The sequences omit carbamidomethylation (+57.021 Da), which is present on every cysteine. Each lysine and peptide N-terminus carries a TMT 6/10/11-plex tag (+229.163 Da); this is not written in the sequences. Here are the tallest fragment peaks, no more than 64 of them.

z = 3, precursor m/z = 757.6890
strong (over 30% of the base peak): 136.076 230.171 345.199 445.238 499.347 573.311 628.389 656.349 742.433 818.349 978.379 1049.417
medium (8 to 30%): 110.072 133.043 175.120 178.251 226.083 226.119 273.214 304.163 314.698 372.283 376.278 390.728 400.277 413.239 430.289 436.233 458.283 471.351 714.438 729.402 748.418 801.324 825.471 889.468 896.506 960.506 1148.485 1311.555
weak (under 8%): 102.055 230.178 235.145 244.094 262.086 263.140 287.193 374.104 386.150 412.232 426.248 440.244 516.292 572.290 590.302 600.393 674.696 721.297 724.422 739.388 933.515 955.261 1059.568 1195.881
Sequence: GLVENM(ox)AYVACPQCEER
Confidence in the match: 99%
PTMs: oxidation on M6 | Chemical formula: C91[13C]4H152N25[15N]O32S3 | Monoisotopic mass: 2270.0333 Da | Error: +5.2 ppm | Intensity explained: 65% | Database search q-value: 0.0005 | Specificity: one end was not made by the enzyme | Order not fixed by the main ion series: Q13-E15
Assignments: Imm-E (102.055) | Imm-C(cam) (133.043) | Imm-Y (136.076) | y1 (175.120) | int(EN-H2O) (226.083) | int(PQ) (226.119) | whole tag (230.171) | int(YV-CO) (235.145) | int(EN) (244.094) | int(NM(ox)) (262.086) | int(YV) (263.140) | b1 (287.193) | y2 (304.163) | a2 (372.283) | int(CPQ) (386.150) | b2 (400.277) | a3 (471.351) | b3 (499.347) | a4 (600.393) | b4 (628.389) | a5 (714.438) | y5 (721.297) | b5-H2O (724.422) | b5 (742.433) | y6-NH3 (801.324) | y6 (818.349) | b6-CH4SO (825.471) | b6 (889.468) | b7-CH4SO (896.506) | b7 (960.506) | y7 (978.379) | y8 (1049.417) | b8-CH4SO (1059.568) | y9 (1148.485) | y10 (1311.555)

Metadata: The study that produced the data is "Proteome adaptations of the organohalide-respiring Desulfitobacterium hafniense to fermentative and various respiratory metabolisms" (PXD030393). The sample was prepared from Desulfitobacterium hafniense DCB-2. Experimental condition: strain: DCB-2; material: cells; extract: OFF-Gel peptide fraction; fraction: 01. Enzyme: trypsin. Data were collected with HCD fragmentation on Orbitrap Fusion Lumos.